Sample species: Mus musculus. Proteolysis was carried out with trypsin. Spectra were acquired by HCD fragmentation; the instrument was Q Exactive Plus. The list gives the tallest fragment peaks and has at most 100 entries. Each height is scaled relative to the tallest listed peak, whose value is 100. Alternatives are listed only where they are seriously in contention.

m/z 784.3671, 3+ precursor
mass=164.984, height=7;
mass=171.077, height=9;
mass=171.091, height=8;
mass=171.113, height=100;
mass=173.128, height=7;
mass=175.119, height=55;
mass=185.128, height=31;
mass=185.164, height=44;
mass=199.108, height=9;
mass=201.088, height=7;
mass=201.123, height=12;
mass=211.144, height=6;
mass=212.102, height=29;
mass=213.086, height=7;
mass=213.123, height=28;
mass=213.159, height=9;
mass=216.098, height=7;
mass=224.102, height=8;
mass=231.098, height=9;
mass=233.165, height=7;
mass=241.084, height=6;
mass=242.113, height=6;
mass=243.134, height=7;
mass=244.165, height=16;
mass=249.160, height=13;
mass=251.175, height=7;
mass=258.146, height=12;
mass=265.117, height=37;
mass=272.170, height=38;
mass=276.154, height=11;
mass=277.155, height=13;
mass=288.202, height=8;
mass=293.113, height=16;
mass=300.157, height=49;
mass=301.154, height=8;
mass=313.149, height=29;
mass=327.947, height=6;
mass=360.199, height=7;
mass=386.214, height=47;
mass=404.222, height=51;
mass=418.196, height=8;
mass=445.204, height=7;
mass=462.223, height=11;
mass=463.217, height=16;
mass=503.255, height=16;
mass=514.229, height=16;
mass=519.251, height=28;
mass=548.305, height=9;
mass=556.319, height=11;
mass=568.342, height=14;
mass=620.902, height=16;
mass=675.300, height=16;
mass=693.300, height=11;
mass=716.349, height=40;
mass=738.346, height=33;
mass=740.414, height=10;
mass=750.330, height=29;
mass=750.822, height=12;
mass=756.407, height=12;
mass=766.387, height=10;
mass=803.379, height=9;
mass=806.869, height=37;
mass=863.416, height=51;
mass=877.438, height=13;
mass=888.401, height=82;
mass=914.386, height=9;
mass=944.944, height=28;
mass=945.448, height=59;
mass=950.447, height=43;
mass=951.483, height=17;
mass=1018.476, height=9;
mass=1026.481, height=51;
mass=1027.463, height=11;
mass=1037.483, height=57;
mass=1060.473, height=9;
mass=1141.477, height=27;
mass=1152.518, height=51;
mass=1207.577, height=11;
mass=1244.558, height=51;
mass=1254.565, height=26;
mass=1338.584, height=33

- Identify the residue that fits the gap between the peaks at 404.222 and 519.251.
  The gap is 115.029, which matches aspartate (D), residue mass 115.027.

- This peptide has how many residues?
  19 amino acid residues.

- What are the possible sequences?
  1. GLEYLYLNVHDEDRDDQTR, probability 99%

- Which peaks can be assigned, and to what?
  171.113 [b2]; 888.401 [y14 2+]; 945.448 [y15 2+ iso1]; 175.119 [y1]; 1026.481 [y16 2+]; 404.222 [y3]; 300.157 [b3]; 386.214 [y3-H2O]; 806.869 [y13 2+]; 750.330 [y12 2+]; 519.251 [y4]; 944.944 [y15 2+]; 463.217 [b4]; 693.300 [y11 2+]; 445.204 [b4-H2O]

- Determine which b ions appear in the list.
  b2, b3 and b4.

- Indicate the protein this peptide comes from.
  Cytoplasmic dynein 1 light intermediate chain 1 (Dync1li1, Q8R1Q8), residues 98 to 116.

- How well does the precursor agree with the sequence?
  theoretical_mz=784.3681; error=-1.3 ppm.